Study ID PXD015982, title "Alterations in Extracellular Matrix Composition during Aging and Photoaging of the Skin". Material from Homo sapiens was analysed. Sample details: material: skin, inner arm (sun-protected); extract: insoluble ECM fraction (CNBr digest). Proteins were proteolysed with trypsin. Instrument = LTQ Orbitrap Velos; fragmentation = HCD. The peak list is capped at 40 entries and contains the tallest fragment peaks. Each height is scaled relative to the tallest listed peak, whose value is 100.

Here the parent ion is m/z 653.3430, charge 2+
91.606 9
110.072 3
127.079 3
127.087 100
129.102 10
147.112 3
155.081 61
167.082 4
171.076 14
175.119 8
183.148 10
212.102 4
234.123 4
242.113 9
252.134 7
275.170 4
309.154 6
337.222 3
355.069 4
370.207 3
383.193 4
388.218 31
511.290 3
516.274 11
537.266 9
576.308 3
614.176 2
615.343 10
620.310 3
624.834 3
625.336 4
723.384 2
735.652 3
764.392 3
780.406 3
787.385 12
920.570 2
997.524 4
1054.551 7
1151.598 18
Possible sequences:
  GPPGPP[+15.9949]GSAALPGSK (35%)
  other (65%)
Fragment annotation: 147.112: y1, 388.218: y4, 997.524: y11, 1054.551: y12, 1151.598: y13, 576.308: y13(2+), 624.834: y14(2+), 155.081: b2, 252.134: b3, 309.154: b4, 129.102: y1-H2O, 370.207: y4-H2O, 234.123: b3-H2O, 787.385: b10-H2O, 127.087: a2, 171.076: internal-P[+15.9949]G, 242.113: internal-PGS, 625.336: y14(2+) 13C